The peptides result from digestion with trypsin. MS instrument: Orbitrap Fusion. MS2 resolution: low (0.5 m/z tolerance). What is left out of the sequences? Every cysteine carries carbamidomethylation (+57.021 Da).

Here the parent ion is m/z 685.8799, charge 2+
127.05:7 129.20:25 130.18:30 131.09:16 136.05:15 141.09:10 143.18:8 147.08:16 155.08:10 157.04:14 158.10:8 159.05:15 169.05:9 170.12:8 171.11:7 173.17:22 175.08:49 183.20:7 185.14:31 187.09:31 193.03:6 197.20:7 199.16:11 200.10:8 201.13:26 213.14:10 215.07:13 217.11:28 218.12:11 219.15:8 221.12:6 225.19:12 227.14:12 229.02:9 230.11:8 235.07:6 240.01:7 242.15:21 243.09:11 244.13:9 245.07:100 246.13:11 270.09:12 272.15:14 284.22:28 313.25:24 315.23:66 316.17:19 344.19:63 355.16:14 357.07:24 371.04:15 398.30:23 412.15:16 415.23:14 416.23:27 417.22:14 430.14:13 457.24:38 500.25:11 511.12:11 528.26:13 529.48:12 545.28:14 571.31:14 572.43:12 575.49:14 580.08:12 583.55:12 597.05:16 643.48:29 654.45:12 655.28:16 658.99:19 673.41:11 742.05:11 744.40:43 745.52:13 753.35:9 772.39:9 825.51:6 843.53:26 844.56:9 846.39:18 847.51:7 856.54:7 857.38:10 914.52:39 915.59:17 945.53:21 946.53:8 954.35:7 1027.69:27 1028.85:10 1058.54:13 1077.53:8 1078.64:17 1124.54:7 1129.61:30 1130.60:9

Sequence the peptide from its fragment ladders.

Precursor record: m/z 685.8799 | charge 2+ | neutral mass 1369.745 Da.

y ions in order from the C-terminus, measured from water plus a proton (19.018):
y1 147.08: +128.06 = K/Q
y2 218.12: +71.04 = A
y3 315.23: +97.11 = P
y4 416.23: +101.00 = T
y(n) 643.48: +227.25 = possibly A + R, or K/Q + V, or L/I + N (order not shown)
y(n) 744.40: +100.92 = T
y(n) 843.53: +99.13 = V
y(n) 914.52: +70.99 = A
y(n) 1027.69: +113.17 = L/I
Remainder from the last y ion to MH+: 343.06 = a gap, left open

b-ion ladder, read starting at the N-terminus, from a single proton (1.007):
b2 245.07: +244.06 = possibly D + E, or F + P, or L/I + M, or M(+15.99) + P (order not shown)
b3 344.19: +99.12 = V
b4 457.24: +113.05 = L/I
b5 528.26: +71.02 = A

Together the steps give <244.06>VLAVT<227.25>TPA(K/Q), with each open stretch written as its mass. Leu and Ile weigh the same, so both are written L.

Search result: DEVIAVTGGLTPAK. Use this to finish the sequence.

- DE: calculated 244.070, observed 244.06
- GGL: calculated 227.127, observed 227.25
Its calculated mass is 1369.745 Da, and the precursor gives 1369.745.

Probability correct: 0.99
Marked peaks: 245.07: b2, 315.23: y3, 344.19: b3, 744.40: y8, 914.52: y10, 457.24: b4, 643.48: y7, 217.11: a2, 1027.69: y11, 416.23: y4, 201.13: y2-NH3, 843.53: y9, 398.30: y4-H2O, 915.59: y10 isotope, 147.08: y1, 528.26: b5, 745.52: y8 isotope, 227.14: b2-H2O, 218.12: y2, 500.25: a5, 1028.85: y11 isotope, 844.56: y9 isotope, 825.51: y9-H2O